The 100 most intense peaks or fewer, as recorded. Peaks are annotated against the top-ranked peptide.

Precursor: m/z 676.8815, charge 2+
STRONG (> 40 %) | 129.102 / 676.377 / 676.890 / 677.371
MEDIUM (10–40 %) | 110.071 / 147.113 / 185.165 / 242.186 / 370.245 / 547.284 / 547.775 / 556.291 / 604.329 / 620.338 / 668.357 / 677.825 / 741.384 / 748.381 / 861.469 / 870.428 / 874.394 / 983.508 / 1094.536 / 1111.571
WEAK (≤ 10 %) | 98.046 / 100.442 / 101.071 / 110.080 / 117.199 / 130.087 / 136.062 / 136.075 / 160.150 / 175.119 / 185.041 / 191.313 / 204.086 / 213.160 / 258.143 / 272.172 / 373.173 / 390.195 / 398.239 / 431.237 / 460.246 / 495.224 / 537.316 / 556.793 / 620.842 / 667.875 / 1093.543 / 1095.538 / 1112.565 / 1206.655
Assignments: 101.071 is immonium Q, 110.071 is immonium H, 129.102 is y1-H2O, 130.087 is y1-NH3, 147.113 is y1, 242.186 is b2, 258.143 is y2-H2O, 370.245 is b3, 373.173 is y3-NH3, 390.195 is y3, 547.284 is y9-H2O++, 547.775 is y9-NH3++, 556.291 is y9++, 556.793 is y9++ isotope, 604.329 is y5, 620.338 is y10++, 620.842 is y10++ isotope, 667.875 is parent-H2O++, 668.357 is parent-NH3++, 741.384 is y6, 870.428 is y7, 983.508 is y8, 1094.536 is y9-NH3, 1095.538 is y9-NH3 isotope, 1111.571 is y9, 1112.565 is y9 isotope, 1206.655 is b10
Possible peptides: {"LKQIEHTLNEK": "99%"}
Modifications: none | Elemental formula: C59H101N17O19 | Bond coverage: 8 of 10 | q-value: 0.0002 | Stretches of unproven order: T7-L8, N9-E10

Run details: Species listed for the study: Homo sapiens and Mus musculus. The digest was prepared with trypsin. The experiment used Q Exactive as its mass spectrometer.